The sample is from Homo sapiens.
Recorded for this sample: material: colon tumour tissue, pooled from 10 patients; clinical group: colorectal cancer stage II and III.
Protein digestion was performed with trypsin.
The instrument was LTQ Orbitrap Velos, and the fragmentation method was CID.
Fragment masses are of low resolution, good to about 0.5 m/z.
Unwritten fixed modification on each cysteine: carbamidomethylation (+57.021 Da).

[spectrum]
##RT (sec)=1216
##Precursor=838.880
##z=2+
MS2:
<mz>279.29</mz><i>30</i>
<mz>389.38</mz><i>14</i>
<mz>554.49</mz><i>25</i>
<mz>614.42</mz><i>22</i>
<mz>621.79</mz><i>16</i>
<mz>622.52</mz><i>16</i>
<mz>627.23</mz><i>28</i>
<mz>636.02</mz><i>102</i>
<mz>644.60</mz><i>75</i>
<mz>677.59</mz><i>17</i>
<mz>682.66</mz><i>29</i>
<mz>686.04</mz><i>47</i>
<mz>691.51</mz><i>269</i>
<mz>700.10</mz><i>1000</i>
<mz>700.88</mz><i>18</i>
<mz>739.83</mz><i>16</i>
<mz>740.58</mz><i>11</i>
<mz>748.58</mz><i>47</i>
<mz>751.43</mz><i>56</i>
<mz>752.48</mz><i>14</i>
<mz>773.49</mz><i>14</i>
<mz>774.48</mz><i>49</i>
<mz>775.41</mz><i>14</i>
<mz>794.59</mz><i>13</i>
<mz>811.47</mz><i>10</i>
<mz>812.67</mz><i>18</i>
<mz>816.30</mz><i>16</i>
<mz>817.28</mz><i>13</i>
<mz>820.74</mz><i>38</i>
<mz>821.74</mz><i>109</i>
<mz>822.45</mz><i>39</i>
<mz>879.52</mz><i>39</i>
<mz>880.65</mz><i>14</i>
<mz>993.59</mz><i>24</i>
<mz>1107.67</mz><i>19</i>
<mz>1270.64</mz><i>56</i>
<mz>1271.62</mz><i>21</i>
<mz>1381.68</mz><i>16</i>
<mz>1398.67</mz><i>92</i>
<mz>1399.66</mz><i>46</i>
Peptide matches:
1. ASR(me)GGGNHQNNYQPY | firm, 99%
Modified residues: methylation on R3
Monoisotopic mass: 1675.7451 Da
Intensity explained: 65%
Protein: Heterogeneous nuclear ribonucleoprotein D-like (HNRNPDL, O14979)
Protein's organism: Homo sapiens
Fragment ions: 279.29: y_2, 554.49: b_11²⁺, 614.42: b_7, 636.02: b_12²⁺, 700.10: b_13²⁺, 748.58: b_14²⁺, 751.43: b_8, 752.48: b_8+i, 879.52: b_9, 880.65: b_9+i, 993.59: b_10, 1107.67: b_11, 1270.64: b_12, 1271.62: b_12+i, 1381.68: b_13-NH3, 1398.67: b_13, 1399.66: b_13+i